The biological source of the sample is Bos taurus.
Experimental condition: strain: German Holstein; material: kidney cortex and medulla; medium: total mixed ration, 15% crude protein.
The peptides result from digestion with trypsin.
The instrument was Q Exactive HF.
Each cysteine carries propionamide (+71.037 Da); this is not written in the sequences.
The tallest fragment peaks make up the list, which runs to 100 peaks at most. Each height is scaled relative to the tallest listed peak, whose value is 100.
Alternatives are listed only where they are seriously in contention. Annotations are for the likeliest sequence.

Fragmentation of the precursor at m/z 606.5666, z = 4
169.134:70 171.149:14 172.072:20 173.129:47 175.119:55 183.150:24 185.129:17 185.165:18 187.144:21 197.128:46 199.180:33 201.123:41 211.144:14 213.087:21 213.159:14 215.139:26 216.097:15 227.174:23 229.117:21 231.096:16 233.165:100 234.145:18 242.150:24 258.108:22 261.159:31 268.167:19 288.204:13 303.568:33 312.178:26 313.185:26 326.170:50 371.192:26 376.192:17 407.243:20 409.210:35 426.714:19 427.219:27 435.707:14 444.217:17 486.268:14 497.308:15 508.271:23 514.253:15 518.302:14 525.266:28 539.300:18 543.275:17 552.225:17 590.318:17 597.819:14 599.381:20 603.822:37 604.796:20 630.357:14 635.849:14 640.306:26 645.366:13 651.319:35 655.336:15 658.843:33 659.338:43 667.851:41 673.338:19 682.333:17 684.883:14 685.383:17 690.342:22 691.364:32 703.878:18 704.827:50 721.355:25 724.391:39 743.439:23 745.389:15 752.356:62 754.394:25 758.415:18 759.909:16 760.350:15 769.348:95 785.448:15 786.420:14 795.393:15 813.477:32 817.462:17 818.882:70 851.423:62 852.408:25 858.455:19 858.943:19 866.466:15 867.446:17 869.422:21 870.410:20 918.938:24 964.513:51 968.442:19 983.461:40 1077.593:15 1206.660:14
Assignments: 175.119 y1 +R | 312.178 y2 +H | 514.253 y3 +W(ox) | 651.319 y4 +H | 752.356 y5 +T | 851.423 y6 +V | 964.513 y7 +I | 1077.593 y8 +I | 539.300 y8++ | 603.822 y9++ +E | 667.851 y10++ +Q | 724.391 y11++ +I | 759.909 y12++ +A | 867.446 y14++ +NT | 313.185 b3 +QAL | 543.275 b5 +TE | 690.342 b6 +F | 658.843 y10-H2O++ | 659.338 y10-NH3++ | 858.455 y14-H2O++ | 858.943 y14-NH3++ | 525.266 b5-H2O | 371.192 int. IQE
Candidate sequences:
* QALTEFNTAIQEIIVTHW(ox)HR - 85%
PTMs: oxidation on W18; Formula: C109H167N31O32; Precursor error: -0.8 ppm; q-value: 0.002; Source protein: Endoribonuclease LACTB2 (LACTB2, Q1LZ83); Position in protein: 61-80; Organism: Bos taurus; Stretches of unproven order: Q1-L3, T4-E5, N7-T8